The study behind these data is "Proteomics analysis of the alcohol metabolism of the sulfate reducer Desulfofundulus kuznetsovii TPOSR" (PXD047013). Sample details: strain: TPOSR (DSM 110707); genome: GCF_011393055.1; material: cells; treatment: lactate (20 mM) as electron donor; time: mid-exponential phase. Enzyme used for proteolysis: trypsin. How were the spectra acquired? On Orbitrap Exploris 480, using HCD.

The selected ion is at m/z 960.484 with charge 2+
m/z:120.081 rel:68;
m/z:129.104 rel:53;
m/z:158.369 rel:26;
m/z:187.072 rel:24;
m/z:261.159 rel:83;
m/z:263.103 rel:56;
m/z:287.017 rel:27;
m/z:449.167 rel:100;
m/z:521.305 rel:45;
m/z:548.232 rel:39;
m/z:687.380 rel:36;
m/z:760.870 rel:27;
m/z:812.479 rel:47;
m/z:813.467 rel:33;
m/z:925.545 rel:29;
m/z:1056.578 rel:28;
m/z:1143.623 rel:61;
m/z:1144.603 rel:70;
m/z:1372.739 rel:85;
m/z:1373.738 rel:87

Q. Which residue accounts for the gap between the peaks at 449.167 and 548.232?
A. The two peaks differ by 99.065; this matches valine (V), residue mass 99.068.

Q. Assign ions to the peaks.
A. 261.159 y2, 521.305 y4, 812.479 y6, 925.545 y7, 1056.578 y8, 1143.623 y9, 1372.739 y11, 187.072 b2, 449.167 b4, 548.232 b5, 129.104 y1-H2O, 263.103 internal DF, 120.081 immonium F, 1373.738 y11 M+1

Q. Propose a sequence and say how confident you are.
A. ADFDVTQSMIKYFINK (confidence 0.99)

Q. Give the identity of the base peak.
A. Assignment for m/z 449.167: b4, i.e. the first 4 residues (ADFD), charge 1+.

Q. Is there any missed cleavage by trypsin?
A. Yes; the enzyme missed 1, after K11.

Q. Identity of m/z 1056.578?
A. m/z: 1056.578 | Ion: y8 | Description: the last 8 residues (MIKYFINK), charge 1+

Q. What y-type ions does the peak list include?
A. y2, y4, y6, y7, y8, y9 and y11.